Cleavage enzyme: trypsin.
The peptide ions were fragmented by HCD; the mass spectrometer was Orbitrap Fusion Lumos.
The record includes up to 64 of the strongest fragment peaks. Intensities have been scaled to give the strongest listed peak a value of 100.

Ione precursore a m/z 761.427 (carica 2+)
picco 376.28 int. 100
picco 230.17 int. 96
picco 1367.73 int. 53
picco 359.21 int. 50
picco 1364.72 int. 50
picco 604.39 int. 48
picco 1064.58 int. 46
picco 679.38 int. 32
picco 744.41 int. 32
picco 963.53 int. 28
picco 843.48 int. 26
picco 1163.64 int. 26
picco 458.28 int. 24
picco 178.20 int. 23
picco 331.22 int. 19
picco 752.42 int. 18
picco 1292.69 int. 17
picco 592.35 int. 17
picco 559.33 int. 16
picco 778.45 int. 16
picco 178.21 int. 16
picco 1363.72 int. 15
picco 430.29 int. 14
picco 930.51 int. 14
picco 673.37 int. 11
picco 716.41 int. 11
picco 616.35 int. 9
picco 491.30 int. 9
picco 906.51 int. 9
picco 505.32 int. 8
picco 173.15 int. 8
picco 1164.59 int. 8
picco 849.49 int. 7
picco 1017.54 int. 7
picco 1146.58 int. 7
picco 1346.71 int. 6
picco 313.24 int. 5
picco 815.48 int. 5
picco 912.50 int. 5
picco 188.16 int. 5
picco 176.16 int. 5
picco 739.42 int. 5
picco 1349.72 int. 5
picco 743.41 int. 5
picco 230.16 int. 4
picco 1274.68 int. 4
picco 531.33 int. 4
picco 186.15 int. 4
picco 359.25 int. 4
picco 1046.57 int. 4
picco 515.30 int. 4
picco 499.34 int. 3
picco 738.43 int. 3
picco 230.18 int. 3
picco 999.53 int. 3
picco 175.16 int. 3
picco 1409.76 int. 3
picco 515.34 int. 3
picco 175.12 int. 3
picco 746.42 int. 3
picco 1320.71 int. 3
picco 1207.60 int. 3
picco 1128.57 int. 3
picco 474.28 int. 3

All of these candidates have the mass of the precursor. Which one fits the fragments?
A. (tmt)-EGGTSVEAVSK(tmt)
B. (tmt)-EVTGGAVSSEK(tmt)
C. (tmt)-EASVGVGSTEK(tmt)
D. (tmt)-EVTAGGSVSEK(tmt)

Candidate B. Counting the matched b and y ions gives 4 for A, 20 for B, 10 for C and 14 for D.

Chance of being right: 99%
Peak identities:
* 376.28 = y1
* 505.32 = y2
* 592.35 = y3
* 679.38 = y4
* 778.45 = y5
* 849.49 = y6
* 906.51 = y7
* 963.53 = y8
* 1064.58 = y9
* 1163.64 = y10
* 359.21 = b1
* 458.28 = b2
* 559.33 = b3
* 616.35 = b4
* 673.37 = b5
* 744.41 = b6
* 843.48 = b7
* 930.51 = b8
* 1017.54 = b9
* 1146.58 = b10
* 359.25 = y1-NH3
* 1046.57 = y9-H2O
* 912.50 = b8-H2O
* 999.53 = b9-H2O
* 1128.57 = b10-H2O
* 331.22 = a1
* 430.29 = a2
* 531.33 = a3
* 716.41 = a6
* 815.48 = a7
* 752.42 = precursor-H2O²⁺
* 230.17 = intact tag